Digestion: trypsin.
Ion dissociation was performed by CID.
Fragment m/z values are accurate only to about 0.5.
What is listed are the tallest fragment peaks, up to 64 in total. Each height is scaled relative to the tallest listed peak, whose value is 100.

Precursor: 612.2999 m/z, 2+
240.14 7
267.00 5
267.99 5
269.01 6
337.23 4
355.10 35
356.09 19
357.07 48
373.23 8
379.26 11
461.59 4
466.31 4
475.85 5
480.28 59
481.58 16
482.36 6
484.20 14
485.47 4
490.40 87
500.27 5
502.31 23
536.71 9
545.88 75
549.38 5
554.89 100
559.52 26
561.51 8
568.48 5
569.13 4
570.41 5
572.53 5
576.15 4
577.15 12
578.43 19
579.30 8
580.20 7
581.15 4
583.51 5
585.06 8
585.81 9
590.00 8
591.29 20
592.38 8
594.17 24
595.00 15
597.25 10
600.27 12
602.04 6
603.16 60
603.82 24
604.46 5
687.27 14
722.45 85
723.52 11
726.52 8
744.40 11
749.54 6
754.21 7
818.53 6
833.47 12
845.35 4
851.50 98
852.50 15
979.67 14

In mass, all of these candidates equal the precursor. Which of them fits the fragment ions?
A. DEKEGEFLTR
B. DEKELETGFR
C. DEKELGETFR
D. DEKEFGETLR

Candidate B. b and y ions with a match: 9 for A, 11 for B, 7 for C and 7 for D.

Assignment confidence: 0.99
Labelled peaks: 373.23 -> b3+, 379.26 -> y3+, 480.28 -> y4+, 484.20 -> b4-H2O+, 490.40 -> y8++, 502.31 -> b4+, 554.89 -> y9++, 591.29 -> y5-H2O+, 597.25 -> b5-H2O+, 603.16 -> prec-H2O++, 722.45 -> y6+, 723.52 -> y6+ iso1, 726.52 -> b6-H2O+, 744.40 -> b6+, 833.47 -> y7-H2O+, 845.35 -> b7+, 851.50 -> y7+, 852.50 -> y7+ iso1, 979.67 -> y8+